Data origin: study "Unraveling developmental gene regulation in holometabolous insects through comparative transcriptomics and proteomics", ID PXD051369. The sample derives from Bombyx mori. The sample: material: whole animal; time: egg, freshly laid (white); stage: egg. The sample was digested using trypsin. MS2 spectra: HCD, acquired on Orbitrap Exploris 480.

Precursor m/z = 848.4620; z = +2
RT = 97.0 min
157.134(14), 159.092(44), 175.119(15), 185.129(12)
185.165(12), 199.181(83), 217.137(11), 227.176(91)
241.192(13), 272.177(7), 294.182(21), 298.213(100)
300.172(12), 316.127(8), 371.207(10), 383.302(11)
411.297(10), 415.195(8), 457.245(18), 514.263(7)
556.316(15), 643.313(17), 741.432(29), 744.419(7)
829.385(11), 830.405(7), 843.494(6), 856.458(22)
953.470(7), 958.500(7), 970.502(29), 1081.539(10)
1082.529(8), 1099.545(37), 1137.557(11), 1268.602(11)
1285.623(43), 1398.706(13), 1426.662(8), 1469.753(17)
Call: LIALWENNK[+58.0055]VYFK
Confidence: likely, 75%
Runners-up: none of these, unlikely, 25%
Fragment assignments:
- y2, 294.18
- y3, 457.25
- y4, 556.32
- y6, 856.46
- y7, 970.50
- y8, 1099.55
- y9, 1285.62
- y9^2, 643.31
- y10, 1398.71
- y11, 1469.75
- b2, 227.18
- b3, 298.21
- b4, 411.30
- y7-NH3, 953.47
- y8-H2O, 1081.54
- y9-NH3, 1268.60
- a2, 199.18
- a4, 383.30
- int. IA-CO, 157.13
- int. IA, 185.13
- int. LW-CO, 272.18
- int. LW, 300.17
- int. WE, 316.13
- int. ALW, 371.21
- int. NNK[+58.0055], 415.20
- int. NNK[+58.0055]V, 514.26
- immonium W, 159.09